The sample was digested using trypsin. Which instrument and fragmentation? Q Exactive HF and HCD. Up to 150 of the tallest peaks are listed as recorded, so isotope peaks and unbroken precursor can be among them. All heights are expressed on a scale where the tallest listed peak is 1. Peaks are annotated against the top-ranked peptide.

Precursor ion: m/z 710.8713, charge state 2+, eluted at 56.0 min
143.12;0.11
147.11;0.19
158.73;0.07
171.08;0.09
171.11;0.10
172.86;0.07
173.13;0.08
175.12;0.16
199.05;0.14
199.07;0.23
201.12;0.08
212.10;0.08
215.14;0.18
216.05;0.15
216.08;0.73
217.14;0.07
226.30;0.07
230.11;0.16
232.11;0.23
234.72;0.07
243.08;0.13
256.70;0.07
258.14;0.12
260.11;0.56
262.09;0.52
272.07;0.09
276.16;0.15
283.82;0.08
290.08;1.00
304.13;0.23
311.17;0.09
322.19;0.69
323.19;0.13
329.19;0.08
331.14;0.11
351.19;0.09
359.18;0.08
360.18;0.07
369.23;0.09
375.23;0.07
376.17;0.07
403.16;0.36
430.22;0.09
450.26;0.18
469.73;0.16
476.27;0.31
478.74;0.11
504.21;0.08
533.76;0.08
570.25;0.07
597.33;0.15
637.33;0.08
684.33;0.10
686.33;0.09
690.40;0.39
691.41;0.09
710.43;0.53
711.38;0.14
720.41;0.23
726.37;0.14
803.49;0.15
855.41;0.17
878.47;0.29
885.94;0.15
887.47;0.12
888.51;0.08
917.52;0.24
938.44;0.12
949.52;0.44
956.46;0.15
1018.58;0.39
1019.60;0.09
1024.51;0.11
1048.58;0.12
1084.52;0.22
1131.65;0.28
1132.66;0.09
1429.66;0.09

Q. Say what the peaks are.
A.
| m/z | ion |
|---|---|
| 147.11 | y1 +K |
| 276.16 | y2 +E |
| 375.23 | y3 +V |
| 476.27 | y4 +T |
| 690.40 | y6 +TI |
| 803.49 | y7 +I |
| 917.52 | y8 +N |
| 1018.58 | y9 +T |
| 1131.65 | y10 +L |
| 290.08 | b2 +C(cam)E |
| 403.16 | b3 +L |
| 504.21 | b4 +T |
| 258.14 | y2-H2O |
| 450.26 | y8-H2O(2+) |
| 272.07 | b2-H2O |
| 262.09 | a2 |
| 691.41 | y6 13C |

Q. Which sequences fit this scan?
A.
1) C(cam)ELTNITITVEK, probability 0.99